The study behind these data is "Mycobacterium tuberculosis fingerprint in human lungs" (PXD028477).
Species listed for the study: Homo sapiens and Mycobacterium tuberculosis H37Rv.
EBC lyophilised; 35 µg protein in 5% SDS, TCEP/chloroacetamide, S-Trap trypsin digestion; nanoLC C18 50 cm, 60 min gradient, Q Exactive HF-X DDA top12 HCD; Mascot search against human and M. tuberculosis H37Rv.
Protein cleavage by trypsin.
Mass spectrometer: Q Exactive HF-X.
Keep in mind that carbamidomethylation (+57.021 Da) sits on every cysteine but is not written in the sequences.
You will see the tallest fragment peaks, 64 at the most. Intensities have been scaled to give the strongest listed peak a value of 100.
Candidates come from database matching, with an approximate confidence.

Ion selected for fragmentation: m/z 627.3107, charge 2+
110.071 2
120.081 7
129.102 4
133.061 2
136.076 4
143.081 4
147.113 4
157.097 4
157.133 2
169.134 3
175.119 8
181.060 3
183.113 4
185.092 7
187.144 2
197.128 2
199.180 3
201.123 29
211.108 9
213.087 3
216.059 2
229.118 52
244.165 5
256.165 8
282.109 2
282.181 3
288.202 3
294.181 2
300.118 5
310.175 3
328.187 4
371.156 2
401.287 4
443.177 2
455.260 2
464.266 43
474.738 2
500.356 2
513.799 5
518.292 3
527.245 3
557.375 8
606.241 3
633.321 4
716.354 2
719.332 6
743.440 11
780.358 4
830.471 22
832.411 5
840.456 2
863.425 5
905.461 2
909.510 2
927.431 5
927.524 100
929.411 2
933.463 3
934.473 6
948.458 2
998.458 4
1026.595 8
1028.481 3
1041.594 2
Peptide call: AALAFM(ox)DTELR (90%)
Modified residues: oxidation on M6; Matched intensity: 12%; Bonds covered: 8 of 10; From protein: Uncharacterized protein Rv1260 (Rv1260, P9WM51); Position in protein: 219-229; Species: Mycobacterium tuberculosis; Precursor neutral mass: 1252.607 Da
Fragment matches: y1 at 175.119; y2 at 288.202; y4 at 518.292; y5 at 633.321; y6 at 780.358; y7 at 927.431; y8 at 998.458; b2 at 143.081; b3 at 256.165; y6-CH4SO at 716.354; y7-CH4SO at 863.425; immonium F at 120.081
Further peaks fit a co-eluting peptide: EVVPSDAGVIIR (2+), giving b2 at 229.118; b3 at 328.187; y3 at 401.287; y4 at 500.356; y5 at 557.375; y7 at 743.440; y8 at 830.471; y9 at 927.524; y10 at 1026.595